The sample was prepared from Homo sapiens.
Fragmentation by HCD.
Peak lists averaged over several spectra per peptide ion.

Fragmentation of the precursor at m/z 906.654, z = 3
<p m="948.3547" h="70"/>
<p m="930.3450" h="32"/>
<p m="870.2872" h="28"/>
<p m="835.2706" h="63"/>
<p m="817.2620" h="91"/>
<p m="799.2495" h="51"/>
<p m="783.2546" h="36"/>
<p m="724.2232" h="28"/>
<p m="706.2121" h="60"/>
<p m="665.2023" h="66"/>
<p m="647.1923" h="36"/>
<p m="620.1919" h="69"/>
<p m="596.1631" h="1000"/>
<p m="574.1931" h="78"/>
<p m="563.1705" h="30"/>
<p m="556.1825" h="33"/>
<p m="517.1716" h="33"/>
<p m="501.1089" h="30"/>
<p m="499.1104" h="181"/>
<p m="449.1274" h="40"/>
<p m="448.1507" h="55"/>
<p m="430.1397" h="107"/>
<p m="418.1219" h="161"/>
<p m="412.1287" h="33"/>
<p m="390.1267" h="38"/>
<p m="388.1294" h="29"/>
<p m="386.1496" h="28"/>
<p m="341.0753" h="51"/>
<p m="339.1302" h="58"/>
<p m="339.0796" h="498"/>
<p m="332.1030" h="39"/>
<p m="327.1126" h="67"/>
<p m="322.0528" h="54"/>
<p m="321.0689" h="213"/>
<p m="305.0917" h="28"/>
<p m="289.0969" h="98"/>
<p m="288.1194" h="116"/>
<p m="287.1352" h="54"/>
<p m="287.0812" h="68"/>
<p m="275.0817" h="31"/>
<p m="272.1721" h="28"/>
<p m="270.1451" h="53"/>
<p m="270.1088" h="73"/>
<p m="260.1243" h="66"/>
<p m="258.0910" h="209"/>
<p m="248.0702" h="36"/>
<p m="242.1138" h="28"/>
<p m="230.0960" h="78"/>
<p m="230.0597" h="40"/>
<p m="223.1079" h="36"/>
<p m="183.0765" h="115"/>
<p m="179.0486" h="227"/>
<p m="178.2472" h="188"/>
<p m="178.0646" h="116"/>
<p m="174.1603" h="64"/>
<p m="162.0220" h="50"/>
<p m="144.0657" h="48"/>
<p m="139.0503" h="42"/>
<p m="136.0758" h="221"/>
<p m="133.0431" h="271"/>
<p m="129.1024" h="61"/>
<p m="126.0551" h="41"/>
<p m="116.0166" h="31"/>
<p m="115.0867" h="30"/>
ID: (ac)-TGSC(cam)C(cam)GSTLSSLSYGGGC(cam)C(cam)QPC(cam)C(cam)C(cam) [90%]
Mods: acetylation on the N-terminus, carbamidomethylation on C4, carbamidomethylation on C5, carbamidomethylation on C18, carbamidomethylation on C19, carbamidomethylation on C22, carbamidomethylation on C23 and carbamidomethylation on C24 | Chemical formula: C101H160N32O42S7 | Bonds covered: 9 of 23
Identified fragments:
immonium C(cam)	133.0431
immonium Y	136.0758
b1	144.0657
y1	179.0486
b2-H2O	183.0765
internal-SC(cam)-H2O	230.0597
internal-PC(cam)-CO	230.0960
internal-SC(cam)	248.0702
internal-PC(cam)	258.0910
a3	260.1243
b3-H2O	270.1088
internal-GGC(cam)	275.0817
internal-GSC(cam)-H2O	287.0812
b3	288.1194
internal-C(cam)Q	289.0969
internal-GSC(cam)	305.0917
y2-H2O	321.0689
internal-GGGC(cam)	332.1030
y2	339.0796
internal-C(cam)QP	386.1496
internal-PC(cam)C(cam)	418.1219
b4-H2O	430.1397
b4	448.1507
internal-C(cam)C(cam)Q	449.1274
y3	499.1104
y4	596.1631
b6-H2O	647.1923
b6	665.2023
y5	724.2232
b8-H2O	835.2706
b9-H2O	948.3547